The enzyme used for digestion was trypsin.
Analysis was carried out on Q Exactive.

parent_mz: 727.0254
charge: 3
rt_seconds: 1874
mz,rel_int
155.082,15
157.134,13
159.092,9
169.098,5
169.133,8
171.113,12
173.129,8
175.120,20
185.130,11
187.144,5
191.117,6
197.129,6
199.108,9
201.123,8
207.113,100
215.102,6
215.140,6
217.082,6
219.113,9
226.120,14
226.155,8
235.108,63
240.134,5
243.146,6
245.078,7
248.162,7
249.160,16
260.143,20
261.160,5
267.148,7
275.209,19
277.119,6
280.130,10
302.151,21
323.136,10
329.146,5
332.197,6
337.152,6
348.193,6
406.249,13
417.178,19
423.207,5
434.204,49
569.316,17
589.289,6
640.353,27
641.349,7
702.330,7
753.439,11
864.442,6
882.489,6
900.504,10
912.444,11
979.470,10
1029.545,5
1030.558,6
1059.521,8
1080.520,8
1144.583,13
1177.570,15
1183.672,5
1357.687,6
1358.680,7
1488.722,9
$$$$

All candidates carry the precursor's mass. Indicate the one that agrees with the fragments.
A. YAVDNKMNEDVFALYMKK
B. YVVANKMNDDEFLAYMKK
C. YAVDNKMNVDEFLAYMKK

C fits best.

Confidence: 99%
Assigned peaks: a2 at 207.11, b2 at 235.11, y5 at 640.35, y2 at 275.21, y4 at 569.32, y9 at 1144.58, y3 at 406.25, y6 at 753.44, y7 at 900.50, y12 at 1488.72, y11 iso1 at 1358.68, internal FLA at 332.20, y11 at 1357.69, internal LAY at 348.19, y8 at 1029.55, internal YMK at 423.21, internal VDN at 329.15